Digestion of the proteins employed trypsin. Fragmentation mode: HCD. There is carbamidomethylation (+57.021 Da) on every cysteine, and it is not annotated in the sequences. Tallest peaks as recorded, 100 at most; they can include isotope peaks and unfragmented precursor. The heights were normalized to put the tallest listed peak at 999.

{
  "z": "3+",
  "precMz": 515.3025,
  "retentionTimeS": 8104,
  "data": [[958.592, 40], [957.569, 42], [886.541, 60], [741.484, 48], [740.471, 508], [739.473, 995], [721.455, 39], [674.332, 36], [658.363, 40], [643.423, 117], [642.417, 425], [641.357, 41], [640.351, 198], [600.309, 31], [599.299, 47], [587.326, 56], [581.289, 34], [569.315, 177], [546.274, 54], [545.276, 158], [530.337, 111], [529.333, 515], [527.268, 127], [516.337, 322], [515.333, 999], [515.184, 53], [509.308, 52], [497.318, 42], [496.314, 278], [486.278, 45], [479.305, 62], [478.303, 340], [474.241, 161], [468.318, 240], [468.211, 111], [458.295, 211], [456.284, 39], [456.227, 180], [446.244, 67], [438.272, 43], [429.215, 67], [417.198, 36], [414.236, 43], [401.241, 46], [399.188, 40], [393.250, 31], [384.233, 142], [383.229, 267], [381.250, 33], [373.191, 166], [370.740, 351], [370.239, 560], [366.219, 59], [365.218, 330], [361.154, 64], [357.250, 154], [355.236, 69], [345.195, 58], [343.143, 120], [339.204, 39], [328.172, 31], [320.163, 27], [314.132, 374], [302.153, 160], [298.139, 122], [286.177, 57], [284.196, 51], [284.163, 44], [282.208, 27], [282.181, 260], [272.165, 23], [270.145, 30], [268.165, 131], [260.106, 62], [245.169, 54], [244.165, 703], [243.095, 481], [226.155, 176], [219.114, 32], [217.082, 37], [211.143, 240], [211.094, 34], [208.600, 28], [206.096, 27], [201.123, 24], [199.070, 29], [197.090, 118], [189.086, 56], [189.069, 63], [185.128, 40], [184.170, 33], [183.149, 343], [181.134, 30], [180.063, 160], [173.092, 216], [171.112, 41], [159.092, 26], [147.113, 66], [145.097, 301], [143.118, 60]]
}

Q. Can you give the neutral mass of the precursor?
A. 1542.886 Da = 3 × (m/z − 1.00728).

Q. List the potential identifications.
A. TAMGILAFPLATLPK (99%)

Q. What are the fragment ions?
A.
739.473  y7
244.165  y2
370.239  y7^2+
529.333  y5
740.471  y7 M+1
642.417  y6
370.740  y7^2+ M+1
183.149  internal PL-CO
145.097  a2
496.314  internal PLATL
383.229  internal PLAT
282.181  internal PLA
211.143  internal PL
173.092  b2
458.295  y4
640.351  b7-H2O
456.227  b5-H2O
569.315  b6-H2O
226.155  y2-H2O
373.191  internal AMGI
474.241  b5
302.153  internal MGI
357.250  y3
384.233  internal PLAT M+1
268.165  internal LAT-H2O
343.143  b4-H2O
643.423  y6 M+1
530.337  y5 M+1
355.236  internal GILA
446.244  a5
147.113  y1
361.154  b4
189.069  internal MG
260.106  internal AMG
886.541  y8
143.118  internal GI-CO
286.177  internal LAT
587.326  b6
245.169  y2 M+1
284.196  internal GIL
957.569  y9
497.318  internal PLATL M+1
171.112  internal GI
641.357  b7-H2O M+1
658.363  b7
185.128  internal LA
721.455  y7-H2O
219.114  internal AF

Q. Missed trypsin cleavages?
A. The peptide contains none.